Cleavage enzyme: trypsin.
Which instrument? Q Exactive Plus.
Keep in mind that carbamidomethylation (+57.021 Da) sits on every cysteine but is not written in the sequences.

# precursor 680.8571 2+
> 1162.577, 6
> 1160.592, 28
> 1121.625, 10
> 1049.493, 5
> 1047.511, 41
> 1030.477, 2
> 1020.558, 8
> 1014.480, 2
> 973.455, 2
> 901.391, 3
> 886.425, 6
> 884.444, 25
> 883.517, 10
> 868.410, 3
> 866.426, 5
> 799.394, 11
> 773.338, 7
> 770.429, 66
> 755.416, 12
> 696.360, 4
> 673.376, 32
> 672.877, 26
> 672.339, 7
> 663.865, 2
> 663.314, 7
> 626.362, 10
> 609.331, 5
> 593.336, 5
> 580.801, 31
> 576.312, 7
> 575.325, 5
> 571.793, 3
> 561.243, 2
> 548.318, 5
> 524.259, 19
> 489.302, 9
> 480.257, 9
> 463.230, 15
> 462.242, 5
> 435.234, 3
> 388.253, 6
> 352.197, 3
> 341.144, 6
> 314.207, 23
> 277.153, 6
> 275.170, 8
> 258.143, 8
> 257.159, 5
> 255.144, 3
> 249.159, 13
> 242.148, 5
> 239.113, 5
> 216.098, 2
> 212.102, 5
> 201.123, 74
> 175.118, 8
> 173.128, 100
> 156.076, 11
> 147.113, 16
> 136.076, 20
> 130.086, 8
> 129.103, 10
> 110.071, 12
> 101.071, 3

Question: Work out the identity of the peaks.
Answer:
- immonium Q, 101.071
- immonium H, 110.071
- y1-H2O, 129.103
- y1-NH3, 130.086
- immonium Y, 136.076
- y1, 147.113
- a2, 173.128
- b2, 201.123
- HT internal, 239.113
- IQ internal, 242.148
- LY-CO internal, 249.159
- y2-H2O, 257.159
- y2-NH3, 258.143
- y2, 275.170
- LY internal, 277.153
- b3, 314.207
- HTI internal, 352.197
- y3, 388.253
- HTIQ internal, 480.257
- y4, 489.302
- y8²⁺, 524.259
- y9-H2O²⁺, 571.793
- y9²⁺, 580.801
- y5-NH3, 609.331
- y5, 626.362
- precursor-NH3²⁺, 672.339
- y7-H2O, 866.426
- y7, 884.444
- b8, 973.455
- y8-NH3, 1030.477
- y8, 1047.511
- y9, 1160.592

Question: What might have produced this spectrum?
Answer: SILYEEHTIQK (prob. 99%)

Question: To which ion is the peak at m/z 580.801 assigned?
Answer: m/z 580.801 corresponds to y9²⁺, i.e. the last 9 residues (LYEEHTIQK), charge 2+.

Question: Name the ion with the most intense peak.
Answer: For m/z 173.128, the assignment is a2: the first 2 residues (SI), charge 1+, minus CO.

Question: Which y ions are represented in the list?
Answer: y1, y2, y3, y4, y5, y7, y8 and y9.